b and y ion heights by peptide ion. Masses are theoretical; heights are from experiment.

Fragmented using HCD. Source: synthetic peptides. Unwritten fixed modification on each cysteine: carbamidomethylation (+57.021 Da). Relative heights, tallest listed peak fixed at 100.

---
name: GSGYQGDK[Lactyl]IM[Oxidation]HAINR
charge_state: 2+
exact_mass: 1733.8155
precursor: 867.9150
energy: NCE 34
peaks:
  175.119: 70  # y1
  202.082: 11  # b3
  289.162: 54  # y2
  365.146: 19  # b4
  402.246: 61  # y3
  473.283: 86  # y4
  493.204: 16  # b5
  535.792: 13  # y8 2+
  610.342: 100  # y5
  621.817: 14  # y10 2+
  757.377: 60  # y6
  795.888: 14  # y13 2+
  870.461: 19  # y7
  1070.578: 34  # y8
  1185.604: 17  # y9
  1242.626: 70  # y10
  1370.685: 26  # y11

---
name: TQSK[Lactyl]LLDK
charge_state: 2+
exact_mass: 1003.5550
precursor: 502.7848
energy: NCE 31
peaks:
  147.113: 41  # y1
  230.114: 42  # b2
  259.134: 1  # b4 2+
  262.140: 33  # y2
  317.146: 2  # b3
  375.224: 23  # y3
  388.232: 2  # y6 2+
  452.261: 2  # y7 2+
  488.308: 19  # y4
  517.262: 4  # b4
  630.346: 3  # b5
  688.424: 13  # y5
  743.430: 1  # b6
  775.456: 100  # y6
  858.457: 1  # b7
  903.515: 4  # y7

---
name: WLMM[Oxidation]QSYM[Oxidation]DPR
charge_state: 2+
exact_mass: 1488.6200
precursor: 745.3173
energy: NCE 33
peaks:
  175.119: 24  # y1
  272.172: 100  # y2
  300.171: 9  # b2
  431.211: 5  # b3
  784.329: 7  # y6
  912.388: 6  # y7

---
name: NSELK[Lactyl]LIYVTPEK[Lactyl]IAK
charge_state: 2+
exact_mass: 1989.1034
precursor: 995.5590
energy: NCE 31
peaks:
  147.113: 41  # y1
  202.082: 30  # b2
  218.150: 16  # y2
  331.125: 23  # b3
  444.209: 26  # b4
  517.282: 6  # b8 2+
  531.350: 5  # y4
  757.445: 100  # y6
  858.493: 30  # y7
  870.493: 7  # b7
  957.562: 29  # y8
  1120.625: 59  # y9
  1233.709: 42  # y10
  1346.793: 33  # y11
  1546.909: 2  # y12

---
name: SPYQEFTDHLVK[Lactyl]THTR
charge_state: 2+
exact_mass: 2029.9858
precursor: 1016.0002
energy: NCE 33
peaks:
  175.119: 34  # y1
  185.092: 30  # b2
  276.167: 16  # y2
  348.155: 25  # b3
  413.226: 24  # y3
  476.214: 31  # b4
  514.273: 45  # y4
  532.304: 10  # y8 2+
  605.257: 22  # b5
  640.341: 3  # y10 2+
  713.875: 4  # y11 2+
  714.389: 70  # y5
  752.325: 7  # b6
  778.397: 5  # y12 2+
  813.458: 65  # y6
  842.426: 10  # y13 2+
  853.373: 3  # b7
  923.958: 16  # y14 2+
  926.542: 51  # y7
  968.400: 11  # b8
  972.484: 16  # y15 2+
  1063.601: 100  # y8
  1105.458: 15  # b9
  1178.628: 41  # y9
  1218.543: 14  # b10
  1279.675: 61  # y10
  1317.611: 10  # b11
  1426.744: 50  # y11
  1517.727: 5  # b12
  1555.786: 40  # y12
  1683.845: 12  # y13
  1846.908: 9  # y14

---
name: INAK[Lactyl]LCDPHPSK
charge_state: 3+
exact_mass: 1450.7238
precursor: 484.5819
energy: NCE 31
peaks:
  147.113: 36  # y1
  228.134: 42  # b2
  234.145: 34  # y2
  283.158: 55  # y5 2+
  299.171: 7  # b3
  331.198: 100  # y3
  340.672: 4  # y6 2+
  386.705: 2  # b6 2+
  468.257: 9  # y4
  477.229: 12  # y8 2+
  499.287: 24  # b4
  565.309: 91  # y5
  612.372: 7  # b5
  669.827: 1  # y11 2+
  680.336: 13  # y6

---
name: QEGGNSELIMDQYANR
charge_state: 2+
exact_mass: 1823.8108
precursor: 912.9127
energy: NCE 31
peaks:
  175.119: 52  # y1
  258.108: 21  # b2
  289.162: 19  # y2
  315.130: 7  # b3
  360.199: 23  # y3
  372.151: 5  # b4
  486.194: 6  # b5
  523.262: 24  # y4
  573.226: 3  # b6
  651.321: 49  # y5
  670.319: 4  # y11 2+
  702.269: 4  # b7
  766.348: 54  # y6
  815.353: 4  # b8
  897.388: 100  # y7
  1010.472: 67  # y8
  1059.478: 2  # b10
  1123.556: 45  # y9
  1252.599: 21  # y10
  1339.631: 26  # y11
  1453.674: 3  # y12
  1510.695: 1  # y13
  1567.717: 26  # y14
  1696.760: 1  # y15

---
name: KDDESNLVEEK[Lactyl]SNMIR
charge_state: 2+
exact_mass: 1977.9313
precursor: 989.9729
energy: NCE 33
peaks:
  175.119: 45  # y1
  244.129: 17  # b2
  288.203: 10  # y2
  359.156: 16  # b3
  488.199: 6  # b4
  620.318: 16  # y5
  802.358: 15  # b7
  820.435: 26  # y6
  901.426: 20  # b8
  949.477: 34  # y7
  1078.520: 100  # y8
  1177.588: 86  # y9
  1290.672: 39  # y10
  1404.715: 26  # y11
  1491.747: 38  # y12
  1620.790: 10  # y13
  1735.817: 10  # y14
  1850.844: 14  # y15

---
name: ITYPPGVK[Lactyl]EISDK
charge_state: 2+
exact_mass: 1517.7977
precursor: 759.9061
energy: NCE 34
peaks:
  147.113: 18  # y1
  215.139: 11  # b2
  262.140: 4  # y2
  349.172: 5  # y3
  462.256: 2  # y4
  475.255: 2  # b4
  522.782: 29  # y9 2+
  571.309: 100  # y10 2+
  591.298: 4  # y5
  791.415: 8  # y6
  890.483: 2  # y7
  947.504: 11  # y8
  1044.557: 50  # y9
  1141.610: 50  # y10
  1304.673: 5  # y11